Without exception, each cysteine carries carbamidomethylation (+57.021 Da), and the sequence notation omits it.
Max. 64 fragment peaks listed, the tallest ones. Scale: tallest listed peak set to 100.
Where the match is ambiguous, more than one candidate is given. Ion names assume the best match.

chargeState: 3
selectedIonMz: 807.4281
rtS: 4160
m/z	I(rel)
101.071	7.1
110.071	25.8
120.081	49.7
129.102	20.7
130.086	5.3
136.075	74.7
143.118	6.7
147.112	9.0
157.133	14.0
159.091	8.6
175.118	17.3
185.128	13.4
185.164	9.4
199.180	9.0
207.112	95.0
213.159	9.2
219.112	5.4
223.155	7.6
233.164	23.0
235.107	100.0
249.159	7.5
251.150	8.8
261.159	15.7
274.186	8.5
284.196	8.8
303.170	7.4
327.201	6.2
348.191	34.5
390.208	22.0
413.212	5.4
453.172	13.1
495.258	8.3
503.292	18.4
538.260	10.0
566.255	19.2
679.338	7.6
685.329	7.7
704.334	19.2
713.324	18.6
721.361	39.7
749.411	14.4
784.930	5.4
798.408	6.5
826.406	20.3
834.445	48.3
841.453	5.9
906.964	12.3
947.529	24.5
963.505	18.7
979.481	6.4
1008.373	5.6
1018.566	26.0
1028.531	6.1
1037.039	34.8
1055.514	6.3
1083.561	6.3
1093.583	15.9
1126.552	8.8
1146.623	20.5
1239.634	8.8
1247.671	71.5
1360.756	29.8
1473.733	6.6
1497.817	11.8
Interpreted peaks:
101.071 → imm Q
110.071 → imm H
120.081 → imm F
136.075 → imm Y
157.133 → internal-AL-CO
159.091 → imm W
175.118 → y1
185.128 → internal-AL
207.112 → a2
223.155 → internal-HI-CO
233.164 → internal-IF-CO
235.107 → b2
251.150 → internal-HI
261.159 → internal-IF
348.191 → b3
390.208 → y3
453.172 → internal-DEAH
495.258 → b4
503.292 → y4
704.334 → y5-NH3
721.361 → y5
749.411 → y12^2
784.930 → y13^2
834.445 → y6
841.453 → b15-H2O^2
906.964 → y15^2
947.529 → y7
963.505 → y16^2
1018.566 → y8
1028.531 → y17-NH3^2
1037.039 → y17^2
1093.583 → y18^2
1146.623 → y9
1247.671 → y10
1360.756 → y11
1473.733 → b13
1497.817 → y12
Plausible peptides:
  AYIFIDEAHITQALIW(diox)LSQR (confidence 0.90)
Formula: C112H170N28O32
Monoisotopic mass: 2419.2536 Da
Bonds covered: 16 of 19
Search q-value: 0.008
From protein: Alpha-2-macroglobulin (A2M, P01023)
Location: 1054-1073
Observed mass: 2419.262 Da

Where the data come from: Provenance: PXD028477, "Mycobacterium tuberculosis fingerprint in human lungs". Organisms in this study: Homo sapiens and Mycobacterium tuberculosis H37Rv. Experimental condition: material: exhaled breath condensate; extract: total protein, trypsin digest. Proteolysis was carried out with trypsin. Note that the instrument was Q Exactive HF-X.